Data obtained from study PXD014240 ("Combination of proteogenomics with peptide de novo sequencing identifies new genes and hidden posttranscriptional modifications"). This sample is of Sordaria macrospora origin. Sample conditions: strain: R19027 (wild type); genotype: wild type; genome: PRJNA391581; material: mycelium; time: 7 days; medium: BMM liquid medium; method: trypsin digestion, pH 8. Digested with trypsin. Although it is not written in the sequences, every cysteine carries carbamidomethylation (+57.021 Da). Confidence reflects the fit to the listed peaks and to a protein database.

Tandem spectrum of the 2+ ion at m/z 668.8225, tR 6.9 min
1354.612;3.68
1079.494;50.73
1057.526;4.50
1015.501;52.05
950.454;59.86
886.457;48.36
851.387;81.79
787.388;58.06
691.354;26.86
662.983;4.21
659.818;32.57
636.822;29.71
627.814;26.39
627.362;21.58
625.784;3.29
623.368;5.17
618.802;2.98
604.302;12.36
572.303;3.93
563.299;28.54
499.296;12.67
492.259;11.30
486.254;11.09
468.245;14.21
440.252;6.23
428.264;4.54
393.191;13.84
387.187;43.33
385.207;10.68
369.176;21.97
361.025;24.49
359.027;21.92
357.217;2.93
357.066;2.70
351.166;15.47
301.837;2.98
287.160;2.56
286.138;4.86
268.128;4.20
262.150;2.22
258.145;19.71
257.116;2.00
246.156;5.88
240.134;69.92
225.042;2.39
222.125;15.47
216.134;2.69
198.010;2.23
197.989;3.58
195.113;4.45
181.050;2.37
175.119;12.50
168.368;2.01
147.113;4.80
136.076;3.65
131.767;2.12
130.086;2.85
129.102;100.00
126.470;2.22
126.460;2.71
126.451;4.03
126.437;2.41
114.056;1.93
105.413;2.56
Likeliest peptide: EKEVCQAVM(ox)AR [almost certain, 99%]
Mods: oxidation on M9 | Formula: C53H93N17O19S2 | Error: +2.2 ppm | Matched intensity: 68%
Peak assignments:
y1+: 175.119
y2+: 246.156
y3+: 393.191
y4+: 492.259
y5+: 563.299
y6+: 691.354
y7+: 851.387
y8+: 950.454
y9+: 1079.494
y10++: 604.302
b2+: 258.145
b3+: 387.187
b4+: 486.254
y4-CH4SO+: 428.264
y5-CH4SO+: 499.296
y7-CH4SO+: 787.388
y8-CH4SO+: 886.457
y9-CH4SO+: 1015.501
y10-CH4SO++: 572.303
b2-H2O+: 240.134
b3-H2O+: 369.176
b4-H2O+: 468.245
parent-CH4SO++: 636.822
parent-H2O++: 659.818